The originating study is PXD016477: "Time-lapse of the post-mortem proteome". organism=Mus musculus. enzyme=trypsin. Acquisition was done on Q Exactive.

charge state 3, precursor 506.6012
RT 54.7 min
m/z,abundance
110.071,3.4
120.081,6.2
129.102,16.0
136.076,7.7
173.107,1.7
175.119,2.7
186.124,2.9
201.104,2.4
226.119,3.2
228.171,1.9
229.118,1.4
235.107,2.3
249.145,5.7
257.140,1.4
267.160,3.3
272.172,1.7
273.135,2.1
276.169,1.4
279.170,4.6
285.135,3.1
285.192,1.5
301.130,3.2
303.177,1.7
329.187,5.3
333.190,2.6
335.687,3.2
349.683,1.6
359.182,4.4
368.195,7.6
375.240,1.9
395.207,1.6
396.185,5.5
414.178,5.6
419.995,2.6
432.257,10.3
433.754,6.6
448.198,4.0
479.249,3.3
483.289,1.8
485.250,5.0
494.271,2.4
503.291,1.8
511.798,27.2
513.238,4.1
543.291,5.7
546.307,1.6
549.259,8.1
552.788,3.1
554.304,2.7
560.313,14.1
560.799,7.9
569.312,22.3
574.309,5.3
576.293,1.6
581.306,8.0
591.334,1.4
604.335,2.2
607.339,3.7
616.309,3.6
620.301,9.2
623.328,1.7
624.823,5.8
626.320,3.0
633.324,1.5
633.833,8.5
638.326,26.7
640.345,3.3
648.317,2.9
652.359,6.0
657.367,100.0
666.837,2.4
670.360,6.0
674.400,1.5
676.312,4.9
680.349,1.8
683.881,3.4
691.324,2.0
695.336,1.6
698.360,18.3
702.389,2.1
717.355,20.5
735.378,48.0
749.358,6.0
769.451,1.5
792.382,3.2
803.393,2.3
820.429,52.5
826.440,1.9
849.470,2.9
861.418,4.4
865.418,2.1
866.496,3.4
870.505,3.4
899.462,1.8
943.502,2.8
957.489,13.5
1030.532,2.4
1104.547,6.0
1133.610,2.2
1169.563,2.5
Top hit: GKVEFHYPQVASR (confident, 99%)
Calculated mass: 1516.7787 Da; Precursor mass error: +2.0 ppm; Observed mass: 1516.782 Da; Termini: one end was not made by the enzyme; Order not fixed by the main ion series: G1-K2, A11-S12
Peak identities:
m/z 657.367: y6
m/z 820.429: y7
m/z 698.360: b6
m/z 560.313: y5
m/z 957.489: y8
m/z 432.257: y4
m/z 136.076: immonium Y
m/z 120.081: immonium F
m/z 1104.547: y9
m/z 543.291: b5-H2O
m/z 414.178: EFH internal
m/z 329.187: y6²⁺
m/z 861.418: b7
m/z 448.198: FHY internal
m/z 110.071: immonium H
m/z 640.345: y6-NH3
m/z 479.249: y8²⁺
m/z 226.119: PQ internal
m/z 301.130: HY internal
m/z 285.135: FH internal
m/z 552.788: y9²⁺
m/z 186.124: b2
m/z 175.119: y1
m/z 333.190: y3
m/z 666.837: y11²⁺
m/z 273.135: HY-CO internal
m/z 228.171: KV internal
m/z 680.349: b6-H2O
m/z 349.683: b6²⁺
m/z 285.192: b3
m/z 257.140: FH-CO internal
m/z 229.118: VE internal